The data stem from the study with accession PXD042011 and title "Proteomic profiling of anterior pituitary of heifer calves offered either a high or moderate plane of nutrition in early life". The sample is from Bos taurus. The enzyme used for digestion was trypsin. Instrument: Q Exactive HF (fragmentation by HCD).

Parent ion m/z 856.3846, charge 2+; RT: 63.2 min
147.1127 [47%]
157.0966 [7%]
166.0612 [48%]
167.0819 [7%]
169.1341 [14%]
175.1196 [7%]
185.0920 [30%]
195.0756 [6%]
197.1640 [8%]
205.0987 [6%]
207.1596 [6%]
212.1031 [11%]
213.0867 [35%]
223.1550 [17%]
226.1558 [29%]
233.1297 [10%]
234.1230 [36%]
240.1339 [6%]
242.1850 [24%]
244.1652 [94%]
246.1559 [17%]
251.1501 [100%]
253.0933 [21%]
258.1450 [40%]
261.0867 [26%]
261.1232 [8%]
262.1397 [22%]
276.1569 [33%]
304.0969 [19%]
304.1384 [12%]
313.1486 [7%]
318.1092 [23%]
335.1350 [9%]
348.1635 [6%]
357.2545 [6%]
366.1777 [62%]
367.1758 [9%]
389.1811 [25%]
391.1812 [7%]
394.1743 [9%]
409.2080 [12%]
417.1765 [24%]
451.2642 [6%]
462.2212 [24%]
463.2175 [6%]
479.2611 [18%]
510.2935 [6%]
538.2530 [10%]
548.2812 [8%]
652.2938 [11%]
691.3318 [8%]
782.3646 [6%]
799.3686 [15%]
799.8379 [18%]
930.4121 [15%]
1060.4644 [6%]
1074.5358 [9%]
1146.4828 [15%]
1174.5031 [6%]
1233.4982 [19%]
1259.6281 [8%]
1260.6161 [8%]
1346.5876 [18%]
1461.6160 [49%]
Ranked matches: {"IHDLSSEMFNEFDK": "firm, 99%"}
Chemical formula: C75H110N18O26S
Monoisotopic mass: 1710.7559 Da
Precursor mass error: -0.8 ppm
Cleavages seen: 12 of 13
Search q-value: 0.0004
Neutral mass: 1710.755 Da
Peptide ends: one end was not made by the enzyme
Order not shown by the fragments: S6-E7
Peak labels: 147.11 [y1]; 223.16 [a2]; 251.15 [b2]; 262.14 [y2]; 348.16 [b3-H2O]; 366.18 [b3]; 409.21 [y3]; 451.26 [a4]; 479.26 [b4]; 538.25 [y4]; 548.28 [b5-H2O]; 652.29 [y5]; 782.36 [b7]; 799.37 [y6]; 799.84 [y13++]; 930.41 [y7]; 1060.46 [b9]; 1146.48 [y9]; 1174.50 [b10]; 1233.50 [y10]; 1346.59 [y11]; 1461.62 [y12]